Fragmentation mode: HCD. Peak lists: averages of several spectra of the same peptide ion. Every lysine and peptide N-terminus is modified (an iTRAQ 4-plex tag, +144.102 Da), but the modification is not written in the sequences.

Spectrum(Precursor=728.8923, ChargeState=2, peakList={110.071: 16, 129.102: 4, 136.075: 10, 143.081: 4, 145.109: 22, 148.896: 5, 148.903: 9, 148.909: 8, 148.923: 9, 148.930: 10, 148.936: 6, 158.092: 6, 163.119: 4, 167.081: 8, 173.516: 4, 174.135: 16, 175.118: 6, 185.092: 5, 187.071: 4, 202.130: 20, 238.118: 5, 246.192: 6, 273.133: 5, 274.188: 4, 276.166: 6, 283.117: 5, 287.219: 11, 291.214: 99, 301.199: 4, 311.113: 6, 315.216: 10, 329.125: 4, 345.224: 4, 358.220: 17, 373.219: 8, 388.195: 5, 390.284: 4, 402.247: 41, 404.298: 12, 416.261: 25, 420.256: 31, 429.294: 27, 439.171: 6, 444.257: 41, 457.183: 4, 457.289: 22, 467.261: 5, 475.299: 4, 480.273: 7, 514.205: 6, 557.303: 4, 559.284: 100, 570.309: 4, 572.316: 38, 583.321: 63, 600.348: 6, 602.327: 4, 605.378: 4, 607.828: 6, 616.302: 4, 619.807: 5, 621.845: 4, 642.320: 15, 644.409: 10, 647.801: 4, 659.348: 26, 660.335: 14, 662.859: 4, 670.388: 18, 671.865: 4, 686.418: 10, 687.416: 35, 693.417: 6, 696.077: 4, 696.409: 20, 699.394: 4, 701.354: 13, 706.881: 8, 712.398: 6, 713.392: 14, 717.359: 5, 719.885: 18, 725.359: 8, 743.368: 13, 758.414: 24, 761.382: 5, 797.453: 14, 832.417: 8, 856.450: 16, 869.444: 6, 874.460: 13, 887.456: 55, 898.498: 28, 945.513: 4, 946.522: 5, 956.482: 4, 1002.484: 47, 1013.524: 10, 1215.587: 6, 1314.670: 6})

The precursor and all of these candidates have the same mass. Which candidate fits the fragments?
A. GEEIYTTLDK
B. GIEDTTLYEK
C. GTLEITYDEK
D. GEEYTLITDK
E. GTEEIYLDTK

B, that is, GIEDTTLYEK. Counting the matched b and y ions gives 2 for A, 14 for B, 4 for C, 2 for D and 2 for E.

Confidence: 99%
Assignments:
291.214: y1+ +K
420.256: y2+ +E
583.321: y3+ +Y
696.409: y4+ +L
797.453: y5+ +T
898.498: y6+ +T
1013.524: y7+ +D
202.130: b1+ +G
315.216: b2+ +I
444.257: b3+ +E
559.284: b4+ +D
660.335: b5+ +T
761.382: b6+ +T
874.460: b7+ +L
274.188: y1-NH3+
402.247: y2-H2O+
642.320: b5-H2O+
743.368: b6-H2O+
856.450: b7-H2O+
174.135: a1+
287.219: a2+
416.261: a3+
719.885: prec-H2O++
136.075: immonium Y
145.109: tag ion